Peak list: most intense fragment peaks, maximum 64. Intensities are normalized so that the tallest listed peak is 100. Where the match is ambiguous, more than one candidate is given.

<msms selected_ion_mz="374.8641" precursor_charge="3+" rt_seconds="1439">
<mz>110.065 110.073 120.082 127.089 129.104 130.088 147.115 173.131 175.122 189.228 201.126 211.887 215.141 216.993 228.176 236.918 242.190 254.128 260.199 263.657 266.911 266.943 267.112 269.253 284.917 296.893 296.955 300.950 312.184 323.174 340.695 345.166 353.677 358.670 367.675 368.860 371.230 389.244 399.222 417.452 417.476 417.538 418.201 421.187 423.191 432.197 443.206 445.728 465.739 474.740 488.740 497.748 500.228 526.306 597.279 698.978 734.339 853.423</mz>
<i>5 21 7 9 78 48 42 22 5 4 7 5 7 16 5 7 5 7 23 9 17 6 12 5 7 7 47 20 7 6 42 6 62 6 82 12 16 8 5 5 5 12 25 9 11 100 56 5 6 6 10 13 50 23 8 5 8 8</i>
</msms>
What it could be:
1. NRGDGPHEIK (99%)
Mods: none | Error: +11.3 ppm | Bond coverage: 6 of 9 | Stretches of unproven order: N1-D4
Fragment annotation:
- y1, 147.115
- y2, 260.199
- y3, 389.244
- y4, 526.306
- y4²⁺, 263.657
- y5²⁺, 312.184
- y6²⁺, 340.695
- b4, 443.206
- b5, 500.228
- b6, 597.279
- b7, 734.339
- b7²⁺, 367.675
- b8²⁺, 432.197
- b9²⁺, 488.740
- y1-H2O, 129.104
- y1-NH3, 130.088
- y2-H2O, 242.190
- y3-H2O, 371.230
- b2-NH3, 254.128
- b7-H2O²⁺, 358.670
- b8-H2O²⁺, 423.191
- prec-H2O³⁺, 368.860
- internal HE, 267.112
- internal GPHE, 421.187
- imm. H, 110.073

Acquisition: Sample details: material: bacterial cells; medium: meat simulation medium; time: exponential growth phase. Digestion: trypsin. Acquisition: HCD on Q Exactive HF-X.